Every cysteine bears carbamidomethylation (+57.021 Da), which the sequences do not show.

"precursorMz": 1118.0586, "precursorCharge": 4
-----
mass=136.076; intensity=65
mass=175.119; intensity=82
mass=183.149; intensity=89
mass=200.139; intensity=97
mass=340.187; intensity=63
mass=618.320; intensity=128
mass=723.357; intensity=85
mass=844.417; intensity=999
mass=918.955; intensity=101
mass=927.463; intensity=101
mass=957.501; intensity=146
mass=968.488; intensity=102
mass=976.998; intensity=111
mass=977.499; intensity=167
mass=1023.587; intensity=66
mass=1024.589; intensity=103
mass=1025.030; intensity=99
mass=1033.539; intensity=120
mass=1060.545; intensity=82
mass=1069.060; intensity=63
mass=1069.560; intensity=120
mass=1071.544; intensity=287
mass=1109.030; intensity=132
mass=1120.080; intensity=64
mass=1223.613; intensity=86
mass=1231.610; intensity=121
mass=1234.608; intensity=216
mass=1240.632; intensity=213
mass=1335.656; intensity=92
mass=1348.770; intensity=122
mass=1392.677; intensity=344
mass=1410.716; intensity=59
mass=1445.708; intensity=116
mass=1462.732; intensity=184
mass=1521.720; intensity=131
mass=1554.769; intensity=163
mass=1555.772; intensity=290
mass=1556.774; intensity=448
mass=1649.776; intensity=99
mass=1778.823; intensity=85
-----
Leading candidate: unidentified

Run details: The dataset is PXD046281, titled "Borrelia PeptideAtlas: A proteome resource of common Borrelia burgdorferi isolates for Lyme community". Sample species: Borreliella burgdorferi. Cultured spirochetes; membrane proteins enriched by surface biotinylation, total proteome fractionated by high pH reversed-phase chromatography; tryptic digests analysed by LC-MS/MS (Q Exactive and other instruments). Sample details: run type: fraction series; strain: B31-5A4; extract: total proteome, high pH reversed-phase fractionation; fraction: fraction 5.